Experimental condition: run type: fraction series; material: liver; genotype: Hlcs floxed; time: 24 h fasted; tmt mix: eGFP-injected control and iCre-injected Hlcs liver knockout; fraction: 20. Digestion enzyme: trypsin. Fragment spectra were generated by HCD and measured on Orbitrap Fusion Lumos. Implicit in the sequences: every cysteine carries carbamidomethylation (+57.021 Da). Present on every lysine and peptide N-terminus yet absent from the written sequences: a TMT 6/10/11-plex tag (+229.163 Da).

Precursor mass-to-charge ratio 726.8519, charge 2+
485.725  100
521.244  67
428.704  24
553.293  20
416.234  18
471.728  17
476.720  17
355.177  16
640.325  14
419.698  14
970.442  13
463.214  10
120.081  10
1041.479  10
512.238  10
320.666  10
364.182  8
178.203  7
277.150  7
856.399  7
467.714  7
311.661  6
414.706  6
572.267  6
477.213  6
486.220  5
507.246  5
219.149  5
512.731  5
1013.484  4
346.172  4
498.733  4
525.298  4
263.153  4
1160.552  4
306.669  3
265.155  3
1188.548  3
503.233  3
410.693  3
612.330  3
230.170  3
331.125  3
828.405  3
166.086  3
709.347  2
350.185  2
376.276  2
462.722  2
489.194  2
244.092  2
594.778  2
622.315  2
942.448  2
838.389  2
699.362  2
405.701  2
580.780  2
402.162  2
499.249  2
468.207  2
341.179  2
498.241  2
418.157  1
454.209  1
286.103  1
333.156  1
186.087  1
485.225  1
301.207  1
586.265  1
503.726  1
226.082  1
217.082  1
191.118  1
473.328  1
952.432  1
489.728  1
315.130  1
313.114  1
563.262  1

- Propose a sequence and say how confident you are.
  ADHSSENAFVF
Estimated confidence: high

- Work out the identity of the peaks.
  [(485.725, "b7 2+"), (521.244, "b8 2+"), (428.704, "b6 2+"), (553.293, "b3"), (416.234, "b2"), (476.720, "b7-H2O 2+"), (355.177, "b5-H2O 2+"), (640.325, "b4"), (419.698, "b6-H2O 2+"), (970.442, "b7"), (120.081, "immonium F"), (1041.479, "b8"), (512.238, "b8-H2O 2+"), (364.182, "b5 2+"), (856.399, "b6"), (477.213, "b7-NH3 2+"), (512.731, "b8-NH3 2+"), (1013.484, "a8"), (525.298, "a3"), (1160.552, "a9"), (265.155, "y2"), (1188.548, "b9"), (612.330, "a4"), (230.170, "tag ion"), (331.125, "internal-SEN"), (828.405, "a6"), (166.086, "y1"), (709.347, "b5-H2O"), (244.092, "internal-EN"), (594.778, "b9 2+"), (622.315, "b4-H2O"), (942.448, "a7"), (838.389, "b6-H2O"), (402.162, "internal-SENA"), (418.157, "internal-SSEN"), (333.156, "internal-NAF"), (186.087, "internal-NA"), (301.207, "b1"), (586.265, "b9-NH3 2+"), (226.082, "internal-EN-H2O"), (217.082, "internal-SE"), (952.432, "b7-H2O"), (315.130, "internal-ENA"), (313.114, "internal-SEN-H2O")]